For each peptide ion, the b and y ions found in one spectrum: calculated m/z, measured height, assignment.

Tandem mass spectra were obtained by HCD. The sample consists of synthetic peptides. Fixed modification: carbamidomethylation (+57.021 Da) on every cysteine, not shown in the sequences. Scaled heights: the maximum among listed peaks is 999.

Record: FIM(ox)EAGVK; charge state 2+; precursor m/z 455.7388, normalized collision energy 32
147.113 180 y1
246.181 50 y2
261.160 150 b2
303.203 140 y3
374.240 250 y4
382.205 110 y7 2+
408.195 50 b3
503.282 270 y5
650.318 999 y6
763.402 210 y7

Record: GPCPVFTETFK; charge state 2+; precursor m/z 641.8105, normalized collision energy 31
147.113 20 y1
155.081 210 b2
294.181 30 y2
315.112 470 b3
395.229 60 y3
412.165 10 b4
484.758 50 y8 2+
511.233 20 b5
524.271 30 y4
564.773 50 y9 2+
613.300 30 y10 2+
625.319 100 y5
658.302 10 b6
772.388 190 y6
871.456 90 y7
968.509 999 y8
1128.539 170 y9

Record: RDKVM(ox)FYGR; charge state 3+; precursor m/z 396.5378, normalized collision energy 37
175.119 490 y1
198.106 10 y3 2+
232.140 559 y2
250.153 120 b4 2+
272.135 659 b2
395.204 999 y3
397.205 30 b6 2+
400.230 789 b3
499.299 130 b4
542.272 719 y4
689.308 30 y5

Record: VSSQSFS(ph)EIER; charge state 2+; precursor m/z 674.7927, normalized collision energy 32
175.119 999 y1
187.108 729 b2
304.162 490 y2
417.246 450 y3
489.230 150 b5
546.288 450 y4
713.287 250 y5
947.387 949 y7

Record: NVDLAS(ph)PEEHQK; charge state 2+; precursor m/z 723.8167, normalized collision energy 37
147.113 180 y1
214.119 999 b2
275.171 150 y2
329.146 799 b3
384.188 70 y6 2+
412.230 539 y3
541.273 240 y4
670.315 110 y5
767.368 769 y6

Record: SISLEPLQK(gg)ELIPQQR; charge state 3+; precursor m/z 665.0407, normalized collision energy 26
175.119 20 y1
201.123 260 b2
264.648 100 y4 2+
288.155 80 b3
303.178 20 y2
321.190 20 y5 2+
401.239 20 b4
431.236 10 y3
528.289 999 y4
530.282 70 b5
563.322 40 y8 2+
620.333 30 b10 2+
627.352 40 y9 2+
641.373 130 y5
676.875 30 b11 2+
683.894 10 y10 2+
732.420 629 y11 2+
733.417 50 b12 2+
754.457 90 y6
796.941 120 y12 2+
853.483 70 y13 2+
868.477 20 b8
883.500 70 y7
896.999 519 y14 2+
1125.637 40 y8
1239.658 10 b10
1253.696 10 y9
1352.742 20 b11

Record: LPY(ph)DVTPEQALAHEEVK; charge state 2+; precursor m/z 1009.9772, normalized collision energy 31
147.113 40 y1
211.144 60 b2
246.181 20 y2
375.224 60 y3
454.174 100 b3
504.266 80 y4
569.201 260 b4
625.822 20 y11 2+
641.325 170 y5
668.269 280 b5
676.346 10 y12 2+
712.362 180 y6
758.348 20 b13 2+
769.317 260 b6
822.869 70 b14 2+
825.446 80 y7
887.390 250 b15 2+
896.484 90 y8
904.909 20 y15 2+
936.924 100 b16 2+
953.435 320 y16 2+
995.412 20 b8
1024.542 60 y9
1123.471 10 b9
1153.585 40 y10
1194.508 40 b10
1250.638 999 y11
1351.685 320 y12
1450.754 60 y13
1565.781 20 y14

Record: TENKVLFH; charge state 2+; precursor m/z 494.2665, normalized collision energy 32
156.077 999 y1
231.098 230 b2
303.145 260 y2
322.200 30 y5 2+
345.140 50 b3
379.221 120 y6 2+
416.229 200 y3
443.743 30 y7 2+
473.235 50 b4
515.298 230 y4
572.304 100 b5
643.393 100 y5
685.388 70 b6
757.436 200 y6
832.456 40 b7

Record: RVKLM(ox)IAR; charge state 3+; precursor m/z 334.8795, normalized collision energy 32
175.119 999 y1
246.156 882 y2
249.182 234 b4 2+
256.177 350 b2
359.240 960 y3
384.272 973 b3
497.356 143 b4
506.276 143 y4
619.360 65 y5

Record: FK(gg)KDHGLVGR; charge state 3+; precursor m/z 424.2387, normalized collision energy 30
175.119 110 y1
232.140 160 y2
319.690 320 y6 2+
331.209 490 y3
377.204 170 y7 2+
385.701 270 b5 2+
390.214 30 b2
414.212 100 b6 2+
441.251 799 y8 2+
444.293 270 y4
470.754 40 b7 2+
501.314 999 y5
520.288 30 b8 2+
562.320 549 y9 2+
633.336 30 b4
638.373 270 y6
753.400 220 y7
770.394 30 b5
881.495 120 y8

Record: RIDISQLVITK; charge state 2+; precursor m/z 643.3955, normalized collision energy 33
147.113 310 y1
248.160 619 y2
357.201 60 b6 2+
361.245 270 y3
385.219 150 b3
413.743 200 b7 2+
460.313 70 y4
463.277 80 b8 2+
498.303 70 b4
519.819 20 b9 2+
570.343 80 b10 2+
573.397 20 y5
585.336 40 b5
713.394 629 b6
826.478 859 b7
901.572 40 y8
925.547 999 b8
1038.631 420 b9
1129.683 20 y10
1139.678 130 b10